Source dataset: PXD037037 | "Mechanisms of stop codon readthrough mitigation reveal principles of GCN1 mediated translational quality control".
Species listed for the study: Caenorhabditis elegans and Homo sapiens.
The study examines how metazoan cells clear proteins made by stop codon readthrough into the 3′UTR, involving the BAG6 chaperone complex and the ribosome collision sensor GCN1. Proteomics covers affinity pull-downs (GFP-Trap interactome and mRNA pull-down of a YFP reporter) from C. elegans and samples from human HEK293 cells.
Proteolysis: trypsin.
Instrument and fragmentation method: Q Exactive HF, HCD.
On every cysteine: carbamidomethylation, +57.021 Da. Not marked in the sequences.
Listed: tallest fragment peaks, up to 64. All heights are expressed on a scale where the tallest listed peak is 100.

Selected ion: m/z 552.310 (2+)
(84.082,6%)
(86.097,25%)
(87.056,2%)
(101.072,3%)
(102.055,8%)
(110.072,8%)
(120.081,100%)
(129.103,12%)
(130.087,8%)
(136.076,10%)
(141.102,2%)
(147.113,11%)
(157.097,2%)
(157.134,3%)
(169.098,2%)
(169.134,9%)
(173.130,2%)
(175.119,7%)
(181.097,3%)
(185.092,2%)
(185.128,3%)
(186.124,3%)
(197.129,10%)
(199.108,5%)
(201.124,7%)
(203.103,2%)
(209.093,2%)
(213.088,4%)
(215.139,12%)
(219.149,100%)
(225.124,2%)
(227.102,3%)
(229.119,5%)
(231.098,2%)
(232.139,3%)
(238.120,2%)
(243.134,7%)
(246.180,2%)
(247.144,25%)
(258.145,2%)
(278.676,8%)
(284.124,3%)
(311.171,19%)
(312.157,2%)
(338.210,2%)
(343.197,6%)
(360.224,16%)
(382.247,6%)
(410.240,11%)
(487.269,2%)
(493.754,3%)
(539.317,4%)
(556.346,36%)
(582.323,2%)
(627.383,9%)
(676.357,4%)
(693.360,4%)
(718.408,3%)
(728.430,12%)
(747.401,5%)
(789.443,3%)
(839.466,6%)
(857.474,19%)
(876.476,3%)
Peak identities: 120.081 is immonium F; 219.149 is a2; 556.346 is y5; 247.144 is b2; 311.171 is int(PVN); 857.474 is y8; 360.224 is y3; 728.430 is y7; 129.103 is y1-H2O; 147.113 is y1; 410.240 is int(PVNV); 197.129 is int(PV); 627.383 is y6; 169.134 is int(PV-CO); 278.676 is y5++; 102.055 is immonium E; 130.087 is y1-NH3; 201.124 is int(VE-CO); 84.082 is immonium K-NH3; 839.466 is y8-H2O; 343.197 is y3-NH3; 229.119 is int(VE); 539.317 is y5-NH3; 213.088 is int(ET-H2O); 169.098 is int(AP); 87.056 is immonium N; 203.103 is int(ET-CO); 231.098 is int(ET); 246.180 is y2; 141.102 is int(AP-CO)
Best match: FVETAPVNVK
ID confidence: 0.99
Next best: none
Mods: none
Molecular formula: C51H82N12O15
Theoretical neutral mass: 1102.6023 Da
Source protein: Mitochondrial Ribosomal Protein, Large (mrpl-12, O18180)
Species: Caenorhabditis elegans
Neutral mass: 1102.605 Da
Order taken from the database: F1-V2, P6-V7